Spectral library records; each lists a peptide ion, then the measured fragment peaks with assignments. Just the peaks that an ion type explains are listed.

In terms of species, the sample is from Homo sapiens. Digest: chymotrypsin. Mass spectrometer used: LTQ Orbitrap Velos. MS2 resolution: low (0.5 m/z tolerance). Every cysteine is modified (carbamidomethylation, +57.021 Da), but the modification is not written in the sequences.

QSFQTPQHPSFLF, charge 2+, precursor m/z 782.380
mz = 574.4 intensity = 4 annotation = b5-H2O
mz = 575.4 intensity = 12 annotation = b5-NH3
mz = 610.5 intensity = 9 annotation = y5
mz = 675.0 intensity = 4 annotation = y11(2+)
mz = 691.2 intensity = 23 annotation = b12-H2O(2+)
mz = 700.1 intensity = 20 annotation = b12(2+)
mz = 729.6 intensity = 4 annotation = y6-H2O
mz = 747.6 intensity = 19 annotation = y6
mz = 773.7 intensity = 100 annotation = p-H2O(2+)
mz = 936.6 intensity = 4 annotation = b8-H2O
mz = 937.6 intensity = 5 annotation = b8-NH3
mz = 954.5 intensity = 7 annotation = b8
mz = 972.6 intensity = 39 annotation = y8
mz = 973.7 intensity = 17 annotation = y8 13C
mz = 1073.7 intensity = 16 annotation = y9
mz = 1074.7 intensity = 6 annotation = y9 13C
mz = 1268.7 intensity = 8 annotation = b11-NH3
Reliability: 0.99